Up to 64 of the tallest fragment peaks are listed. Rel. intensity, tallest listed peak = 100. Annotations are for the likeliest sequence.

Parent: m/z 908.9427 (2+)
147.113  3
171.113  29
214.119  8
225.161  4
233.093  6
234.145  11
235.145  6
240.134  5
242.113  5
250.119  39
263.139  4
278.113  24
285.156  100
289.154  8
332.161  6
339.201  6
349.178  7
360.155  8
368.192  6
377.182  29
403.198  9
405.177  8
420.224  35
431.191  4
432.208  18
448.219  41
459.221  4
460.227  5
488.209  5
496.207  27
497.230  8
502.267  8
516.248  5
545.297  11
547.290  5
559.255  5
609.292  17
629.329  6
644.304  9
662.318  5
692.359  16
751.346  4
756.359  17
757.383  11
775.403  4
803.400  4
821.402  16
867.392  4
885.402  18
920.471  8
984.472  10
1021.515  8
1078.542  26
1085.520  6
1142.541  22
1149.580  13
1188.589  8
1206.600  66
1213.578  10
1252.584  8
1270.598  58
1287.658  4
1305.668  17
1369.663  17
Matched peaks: 147.113 y1, 171.113 b2, 214.119 VN internal, 234.145 y2, 235.145 YV-28 internal, 250.119 NY-28 internal, 263.139 YV internal, 278.113 NY internal, 285.156 b3, 377.182 VNY internal, 420.224 a4, 431.191 b4-17, 432.208 y4-64, 448.219 b4, 496.207 y4, 545.297 y5-64, 547.290 b5, 609.292 y5, 692.359 y6-64, 756.359 y6, 821.402 y7-64, 867.392 y7-18, 885.402 y7, 920.471 y8-64, 984.472 y8, 1021.515 y9-64, 1078.542 y10-64, 1085.520 y9, 1142.541 y10, 1149.580 y11-64, 1206.600 y12-64, 1213.578 y11, 1252.584 y12-18, 1270.598 y12, 1305.668 y13-64, 1369.663 y13
Shortlist:
* AVNYVGAGTVEFIM(+15.99)DSK	very high
Mods: oxidation on M14
Elemental formula: C80H125N19O27S
Monoisotopic mass: 1815.8713 Da
Intensity explained: 81%
Bonds covered: 14 of 16
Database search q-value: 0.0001
Source protein: Methylcrotonoyl-CoA carboxylase subunit alpha, mitochondrial (MCCC1, Q96RQ3)
Position in protein: 312-328
Organism: Homo sapiens
Precursor neutral mass: 1815.871 Da

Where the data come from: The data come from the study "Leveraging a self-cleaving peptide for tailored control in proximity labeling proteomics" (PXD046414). Source organism: Homo sapiens. Recorded for this sample: material: cells; extract: streptavidin pull-down of biotinylated proteins. Protease: trypsin. Data were collected on Q Exactive HF. Fragment peaks have been charge-reduced to 1+ wherever their charge could be determined.